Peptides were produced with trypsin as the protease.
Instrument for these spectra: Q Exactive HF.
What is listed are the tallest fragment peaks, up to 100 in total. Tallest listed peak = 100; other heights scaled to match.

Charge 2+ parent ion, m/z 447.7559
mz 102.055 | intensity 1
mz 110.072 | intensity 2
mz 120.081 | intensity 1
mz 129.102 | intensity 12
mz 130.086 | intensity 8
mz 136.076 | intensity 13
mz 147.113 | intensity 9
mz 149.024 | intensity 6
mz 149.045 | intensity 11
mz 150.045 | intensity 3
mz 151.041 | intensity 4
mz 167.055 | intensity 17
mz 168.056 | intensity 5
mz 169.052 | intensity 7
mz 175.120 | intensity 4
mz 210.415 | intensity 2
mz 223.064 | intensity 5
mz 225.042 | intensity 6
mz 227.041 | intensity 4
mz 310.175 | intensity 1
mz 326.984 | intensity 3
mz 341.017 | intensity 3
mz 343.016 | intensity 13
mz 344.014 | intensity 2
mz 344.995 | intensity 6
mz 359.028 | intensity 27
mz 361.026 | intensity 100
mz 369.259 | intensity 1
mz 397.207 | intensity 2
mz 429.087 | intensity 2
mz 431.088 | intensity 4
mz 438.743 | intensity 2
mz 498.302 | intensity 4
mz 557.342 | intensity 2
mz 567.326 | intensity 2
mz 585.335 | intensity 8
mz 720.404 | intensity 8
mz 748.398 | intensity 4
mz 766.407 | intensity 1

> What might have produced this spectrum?
1) RLVESYK (very strong)

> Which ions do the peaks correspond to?
102.055 = imm. E, 129.102 = y1-H2O+, 130.086 = y1-NH3+, 136.076 = imm. Y, 147.113 = y1+, 310.175 = y2+, 369.259 = b3+, 397.207 = y3+, 498.302 = b4+, 557.342 = a5+, 567.326 = b5-H2O+, 585.335 = b5+, 720.404 = a6+, 748.398 = b6+

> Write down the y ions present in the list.
y1, y2 and y3.